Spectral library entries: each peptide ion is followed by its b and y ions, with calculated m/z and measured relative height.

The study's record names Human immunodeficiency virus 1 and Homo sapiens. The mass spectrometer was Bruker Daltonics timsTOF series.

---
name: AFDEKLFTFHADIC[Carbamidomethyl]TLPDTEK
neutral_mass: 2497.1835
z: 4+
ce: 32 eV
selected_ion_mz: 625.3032
mass: [295.145,377.203,463.182,492.230,589.283,591.277,618.806,631.800,654.325,702.367,704.361,711.838,768.380,803.415,848.395,851.430,898.919,955.461,963.445]
intensity: [579,229,457,393,999,170,165,234,569,367,223,446,441,223,611,223,234,377,207]
annotation: ["y5++","y3","b4","y4","y5","b5","b10++","y11++","b11++","y6","b6","b12++","b13++","y7","b14++","b7","b15++","b16++","y8"]

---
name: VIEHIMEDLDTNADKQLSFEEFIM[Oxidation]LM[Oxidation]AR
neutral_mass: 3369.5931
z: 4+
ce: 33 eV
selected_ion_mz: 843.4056
mass: [327.159,383.701,393.191,457.235,479.261,484.231,506.276,521.757,586.278,598.287,648.811,653.311,659.812,703.328,705.832,741.351,766.395,852.428,913.463,967.455,983.483,1026.999,1038.000,1042.506,1088.524,1100.533,1165.054,1195.566,1229.576,1296.614,1303.110]
intensity: [562,999,386,772,260,369,285,705,277,579,621,672,420,235,395,353,453,504,403,235,630,369,437,311,269,243,235,227,403,218,243]
annotation: ["y5++","y6++","y3","y7++","b4","b8++","y4","y8++","y9++","b10++","b11++","y5","y10++","y11++","b12++","b13++","y6","b7","y7","b8","b17++","b18++","y17++","y8","y18++","b19++","b20++","b10","b21++","b11","b22++"]

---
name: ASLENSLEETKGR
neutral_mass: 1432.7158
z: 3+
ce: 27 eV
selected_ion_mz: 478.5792
mass: [231.145,232.140,295.666,360.188,360.235,401.203,416.730,460.246,461.283,517.267,581.789,590.326,602.278,638.331,681.847,719.368,832.452,919.484,1033.527,1162.570]
intensity: [274,139,206,89,192,114,252,192,583,341,522,842,146,999,146,498,284,181,164,313]
annotation: ["y4++","y2","y5++","y6++","y3","b4","y7++","y8++","y4","y9++","y10++","y5","b6","y11++","y12++","y6","y7","y8","y9","y10"]

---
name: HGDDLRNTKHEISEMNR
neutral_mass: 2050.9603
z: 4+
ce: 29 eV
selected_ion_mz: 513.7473
mass: [289.162,310.115,347.667,404.688,420.202,425.142,455.212,508.235,519.260,549.245,587.789,622.806,636.277,652.311,679.828,749.361,752.369,808.370,814.420,878.404,1015.463,1037.512]
intensity: [242,999,318,227,651,734,379,704,825,507,265,189,900,257,318,439,204,272,318,484,295,227]
annotation: ["y2","b3","b6++","b7++","y3","b4","b8++","y8++","b9++","y4","b10++","y10++","y5","b11++","y11++","y6","b13++","b7","y13++","y7","y8","b9"]

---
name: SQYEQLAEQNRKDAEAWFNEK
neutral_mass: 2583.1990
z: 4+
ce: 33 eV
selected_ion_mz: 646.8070
mass: [216.098,276.155,362.177,379.161,390.198,508.204,537.267,636.262,674.318,697.347,723.346,754.368,794.383,818.397,820.384,831.398,882.919,918.437,949.426,974.979,994.463,1039.009,1103.530,1109.490,1155.033,1507.729]
intensity: [261,333,369,378,378,315,540,261,450,279,288,333,279,414,351,333,531,603,261,999,432,693,342,225,450,225]
annotation: ["b2","y2","y5++","b3","y3","b4","y4","b5","b11++","y11++","y5","y12++","y6","y13++","b7","b14++","y14++","y15++","b8","y16++","y8","y17++","y18++","y9","b19++","y12"]

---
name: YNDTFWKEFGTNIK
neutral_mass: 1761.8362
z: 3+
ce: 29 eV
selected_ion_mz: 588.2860
mass: [468.761,494.188,561.801,679.377,685.859,743.372,800.394,808.420,936.515,1122.594]
intensity: [500,500,565,337,348,500,999,489,402,315]
annotation: ["y8++","b4","y9++","y6","y11++","y12++","y13++","y7","y8","y9"]